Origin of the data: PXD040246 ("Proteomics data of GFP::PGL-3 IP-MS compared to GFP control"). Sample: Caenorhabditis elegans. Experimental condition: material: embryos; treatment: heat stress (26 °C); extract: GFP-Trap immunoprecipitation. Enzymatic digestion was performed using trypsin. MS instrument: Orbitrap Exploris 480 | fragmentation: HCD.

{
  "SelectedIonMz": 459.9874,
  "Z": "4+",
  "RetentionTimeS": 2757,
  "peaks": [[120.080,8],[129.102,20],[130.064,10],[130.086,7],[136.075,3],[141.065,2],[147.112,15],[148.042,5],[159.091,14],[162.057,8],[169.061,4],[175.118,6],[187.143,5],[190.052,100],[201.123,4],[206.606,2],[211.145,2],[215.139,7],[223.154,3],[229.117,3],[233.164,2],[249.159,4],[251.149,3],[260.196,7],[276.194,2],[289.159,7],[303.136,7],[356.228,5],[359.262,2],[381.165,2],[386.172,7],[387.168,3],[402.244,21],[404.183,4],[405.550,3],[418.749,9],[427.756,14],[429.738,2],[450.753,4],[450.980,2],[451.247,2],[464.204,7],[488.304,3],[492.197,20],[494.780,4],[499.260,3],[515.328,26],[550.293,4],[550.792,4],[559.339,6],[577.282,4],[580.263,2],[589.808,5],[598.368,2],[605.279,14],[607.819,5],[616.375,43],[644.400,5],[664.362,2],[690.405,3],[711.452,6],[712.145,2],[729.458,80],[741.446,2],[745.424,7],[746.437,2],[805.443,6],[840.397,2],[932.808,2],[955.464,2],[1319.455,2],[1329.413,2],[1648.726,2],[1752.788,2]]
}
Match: EGWHLPEDKWAEVIK
ID confidence: secure
PTMs: none
Monoisotopic mass: 1835.9206 Da
Bond coverage: 9 of 14
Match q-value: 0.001
Ion assignments: 129.10 -> y_1-H2O | 130.09 -> y_1-NH3 | 147.11 -> y_1 | 159.09 -> immonium W | 169.06 -> b_2-H2O | 260.20 -> y_2 | 359.26 -> y_3 | 405.55 -> y_10(3+) | 488.30 -> y_4 | 492.20 -> b_4-H2O | 494.78 -> y_8(2+) | 550.29 -> y_9-H2O(2+) | 550.79 -> y_9-H2O(2+) iso1 | 559.34 -> y_5 | 605.28 -> b_5-H2O | 607.82 -> y_10(2+) | 664.36 -> y_11(2+) | 745.42 -> y_6